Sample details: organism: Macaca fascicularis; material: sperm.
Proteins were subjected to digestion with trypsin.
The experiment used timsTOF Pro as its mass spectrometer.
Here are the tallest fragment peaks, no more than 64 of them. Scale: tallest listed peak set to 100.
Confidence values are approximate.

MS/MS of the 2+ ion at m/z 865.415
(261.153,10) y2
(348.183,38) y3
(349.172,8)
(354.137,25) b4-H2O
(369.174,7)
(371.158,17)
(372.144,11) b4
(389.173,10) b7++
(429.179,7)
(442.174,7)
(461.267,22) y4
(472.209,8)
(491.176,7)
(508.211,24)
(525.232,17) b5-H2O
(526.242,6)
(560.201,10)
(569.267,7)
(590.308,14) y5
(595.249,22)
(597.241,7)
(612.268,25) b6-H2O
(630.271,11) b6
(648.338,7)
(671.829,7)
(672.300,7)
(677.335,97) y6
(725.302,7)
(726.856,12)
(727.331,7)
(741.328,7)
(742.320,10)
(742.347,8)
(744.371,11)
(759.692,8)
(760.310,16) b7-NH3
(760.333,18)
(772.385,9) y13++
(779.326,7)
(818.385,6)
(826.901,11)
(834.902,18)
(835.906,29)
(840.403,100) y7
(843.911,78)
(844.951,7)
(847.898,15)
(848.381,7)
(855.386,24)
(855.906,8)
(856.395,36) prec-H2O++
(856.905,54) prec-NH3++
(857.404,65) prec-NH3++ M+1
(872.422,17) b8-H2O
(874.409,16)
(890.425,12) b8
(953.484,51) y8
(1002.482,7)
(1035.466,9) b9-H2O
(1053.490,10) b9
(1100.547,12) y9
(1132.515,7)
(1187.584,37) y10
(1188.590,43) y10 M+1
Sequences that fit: {"EGGQK(carb)SFLYSELSNK": "90%"}
Modified residues: carbamylation on K5
Backbone bonds with an ion: 11 of 14
Precursor neutral mass: 1728.815 Da
Order taken from the database: E1-G2, G3-Q4, N14-K15